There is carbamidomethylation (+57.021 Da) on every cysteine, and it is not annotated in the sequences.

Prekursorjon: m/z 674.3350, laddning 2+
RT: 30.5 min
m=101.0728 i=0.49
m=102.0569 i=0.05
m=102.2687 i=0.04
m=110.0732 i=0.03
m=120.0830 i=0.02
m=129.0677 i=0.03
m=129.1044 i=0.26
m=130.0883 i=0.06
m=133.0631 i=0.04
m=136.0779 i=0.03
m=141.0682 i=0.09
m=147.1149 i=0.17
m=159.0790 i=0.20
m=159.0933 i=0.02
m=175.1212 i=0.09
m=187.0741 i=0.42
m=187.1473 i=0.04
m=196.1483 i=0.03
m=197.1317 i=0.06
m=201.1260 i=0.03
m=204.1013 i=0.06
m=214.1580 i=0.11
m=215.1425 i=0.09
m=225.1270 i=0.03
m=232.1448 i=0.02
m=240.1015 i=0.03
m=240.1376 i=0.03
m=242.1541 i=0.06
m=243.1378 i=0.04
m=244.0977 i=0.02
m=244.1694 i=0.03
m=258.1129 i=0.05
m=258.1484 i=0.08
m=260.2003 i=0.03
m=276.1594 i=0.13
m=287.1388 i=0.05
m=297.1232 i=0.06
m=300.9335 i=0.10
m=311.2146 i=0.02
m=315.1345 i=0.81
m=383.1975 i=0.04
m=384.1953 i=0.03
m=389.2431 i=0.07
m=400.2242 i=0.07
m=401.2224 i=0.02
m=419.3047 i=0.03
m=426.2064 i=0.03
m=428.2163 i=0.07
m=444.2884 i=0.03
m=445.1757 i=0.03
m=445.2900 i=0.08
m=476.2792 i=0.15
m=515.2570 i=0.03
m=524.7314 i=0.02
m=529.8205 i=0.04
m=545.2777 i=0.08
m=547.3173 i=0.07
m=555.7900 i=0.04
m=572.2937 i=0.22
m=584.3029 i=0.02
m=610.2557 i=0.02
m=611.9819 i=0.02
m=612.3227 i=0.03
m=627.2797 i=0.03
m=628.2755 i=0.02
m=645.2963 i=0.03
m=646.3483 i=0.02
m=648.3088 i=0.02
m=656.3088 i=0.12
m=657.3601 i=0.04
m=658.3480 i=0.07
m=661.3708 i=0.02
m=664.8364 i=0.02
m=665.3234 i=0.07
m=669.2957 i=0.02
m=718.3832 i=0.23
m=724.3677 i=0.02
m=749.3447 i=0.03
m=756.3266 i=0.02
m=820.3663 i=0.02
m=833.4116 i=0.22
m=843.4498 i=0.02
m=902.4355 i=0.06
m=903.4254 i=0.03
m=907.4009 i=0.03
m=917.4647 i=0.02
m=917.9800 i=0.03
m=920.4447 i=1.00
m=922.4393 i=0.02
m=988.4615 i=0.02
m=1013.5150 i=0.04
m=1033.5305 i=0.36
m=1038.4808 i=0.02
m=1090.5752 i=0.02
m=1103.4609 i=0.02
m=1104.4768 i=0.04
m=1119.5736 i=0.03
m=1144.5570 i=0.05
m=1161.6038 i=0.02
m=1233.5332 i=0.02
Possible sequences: {"GEQISDGNASIEK": "99%"}
PTMs: none; Chemical formula: C54H90N16O24; Calculated monoisotopic mass: 1346.6314 Da; Error: +17.8 ppm; Share of listed intensity explained: 72%; Bond coverage: 10 of 12; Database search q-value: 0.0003
Assigned peaks:
920.4447: y9
315.1345: b3
101.0728: Q immonium
187.0741: b2
1033.5305: y10
129.1044: y1-18
718.3832: y7
572.2937: y11-18(2+)
833.4116: y8
159.0790: a2
147.1149: y1
476.2792: y4
276.1594: y2
214.1580: int(QI-28)
215.1425: int(IE-28)
258.1484: y2-18
428.2163: b4
547.3173: y5
665.3234: p-18(2+)
400.2242: a4
389.2431: y3
130.0883: y1-17
242.1541: int(QI)
297.1232: b3-18
902.4355: y9-18
1144.5570: y11-17
102.0569: E immonium
258.1129: int(EQ)
287.1388: a3
243.1378: int(IE)
903.4254: y9-17
225.1270: int(IE-18)
240.1015: int(EQ-18)
201.1260: int(IS)
515.2570: b5
669.2957: b7-18

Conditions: Experimental condition: material: bacterial cells; medium: meat simulation medium; time: exponential growth phase. Digested with trypsin. Spectra from Q Exactive HF-X, fragmentation method HCD.